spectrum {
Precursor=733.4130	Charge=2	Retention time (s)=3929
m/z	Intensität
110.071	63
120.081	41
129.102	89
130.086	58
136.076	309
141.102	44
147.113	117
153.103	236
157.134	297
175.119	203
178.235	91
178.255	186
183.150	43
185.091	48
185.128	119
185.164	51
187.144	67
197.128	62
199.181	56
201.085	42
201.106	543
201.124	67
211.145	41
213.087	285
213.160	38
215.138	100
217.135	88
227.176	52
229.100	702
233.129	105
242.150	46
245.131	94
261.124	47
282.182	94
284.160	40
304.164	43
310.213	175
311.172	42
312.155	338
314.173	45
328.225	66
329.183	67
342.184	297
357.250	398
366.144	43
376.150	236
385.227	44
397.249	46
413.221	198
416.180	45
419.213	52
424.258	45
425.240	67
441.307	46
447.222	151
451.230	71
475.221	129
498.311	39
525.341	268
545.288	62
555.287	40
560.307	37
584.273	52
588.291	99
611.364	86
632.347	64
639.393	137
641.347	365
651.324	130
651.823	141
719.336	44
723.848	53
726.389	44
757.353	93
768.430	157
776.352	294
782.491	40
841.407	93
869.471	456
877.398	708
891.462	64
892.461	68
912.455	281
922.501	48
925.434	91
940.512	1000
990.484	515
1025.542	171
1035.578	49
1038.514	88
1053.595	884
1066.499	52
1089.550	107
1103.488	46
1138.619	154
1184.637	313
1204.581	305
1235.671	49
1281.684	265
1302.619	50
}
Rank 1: ALPMIATENPAPLK [probable]
Calculated monoisotopic mass: 1464.8010 Da
Share of listed intensity explained: 37%
Cleavages seen: 9 of 13
Order not shown by the fragments: A1-L2, E8-N9, P10-A11, P12-L13
Interpreted peaks:
* 940.512 = y9
* 1053.595 = y10
* 869.471 = y8
* 357.250 = y3
* 641.347 = y12^2
* 1184.637 = y11
* 157.134 = a2
* 342.184 = int(LPM)
* 525.341 = y5
* 1281.684 = y12
* 413.221 = b4
* 768.430 = y7
* 185.128 = b2
* 147.113 = y1
* 282.182 = b3
* 129.102 = y1-H2O
* 632.347 = y12-H2O^2
* 130.086 = y1-NH3
* 1035.578 = y10-H2O
* 922.501 = y9-H2O
* 416.180 = int(ATEN)
* 385.227 = a4

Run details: Organism(s): Moorella thermoacetica ATCC 39073. Conditions of this sample: strain: ATCC 39073. Peptides were produced with trypsin as the protease. Instrument used: Orbitrap Fusion Lumos. Fragmentation used: HCD.